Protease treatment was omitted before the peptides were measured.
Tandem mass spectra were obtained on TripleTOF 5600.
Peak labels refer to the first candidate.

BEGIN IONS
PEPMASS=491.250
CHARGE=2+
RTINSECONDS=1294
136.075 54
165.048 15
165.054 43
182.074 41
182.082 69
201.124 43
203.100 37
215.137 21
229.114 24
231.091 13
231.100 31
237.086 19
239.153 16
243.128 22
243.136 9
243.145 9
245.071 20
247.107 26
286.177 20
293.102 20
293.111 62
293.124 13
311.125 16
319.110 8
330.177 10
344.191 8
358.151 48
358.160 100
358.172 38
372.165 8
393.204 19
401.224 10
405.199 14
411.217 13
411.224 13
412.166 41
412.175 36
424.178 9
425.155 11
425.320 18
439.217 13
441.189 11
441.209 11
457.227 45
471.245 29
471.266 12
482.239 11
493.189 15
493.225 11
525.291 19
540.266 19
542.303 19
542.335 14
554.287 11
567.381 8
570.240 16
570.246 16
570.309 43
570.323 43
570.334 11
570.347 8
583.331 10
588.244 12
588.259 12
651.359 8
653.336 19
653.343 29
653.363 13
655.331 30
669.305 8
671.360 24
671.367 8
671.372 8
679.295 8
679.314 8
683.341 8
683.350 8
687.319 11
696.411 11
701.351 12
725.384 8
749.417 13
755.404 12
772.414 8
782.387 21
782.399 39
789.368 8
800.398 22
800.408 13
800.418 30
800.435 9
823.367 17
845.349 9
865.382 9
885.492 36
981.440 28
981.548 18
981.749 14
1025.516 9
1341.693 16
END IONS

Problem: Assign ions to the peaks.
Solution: 358.160 -> b3+; 182.082 -> y1+; 293.111 -> y2-H2O+; 136.075 -> immonium Y; 457.227 -> internal EDLV; 570.309 -> b5+; 782.399 -> b7-H2O+; 412.175 -> y3+; 653.343 -> b6-H2O+; 471.245 -> b4+; 671.360 -> b6+; 215.137 -> a2+; 311.125 -> y2+; 800.408 -> b7+; 493.225 -> y4-H2O+; 482.239 -> prec-H2O++; 330.177 -> a3+; 243.136 -> b2+; 772.414 -> a7+

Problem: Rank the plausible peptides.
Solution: LEDLVTEY
Confidence in the match: 99%

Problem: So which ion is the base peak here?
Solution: m/z 358.160 is labelled b3+, which refers to the first 3 residues (LED), charge 1+.

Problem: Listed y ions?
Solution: y1, y2 and y3.

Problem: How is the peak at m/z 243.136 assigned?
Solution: The signal at m/z 243.136 corresponds to b2+, namely the first 2 residues (LE), charge 1+.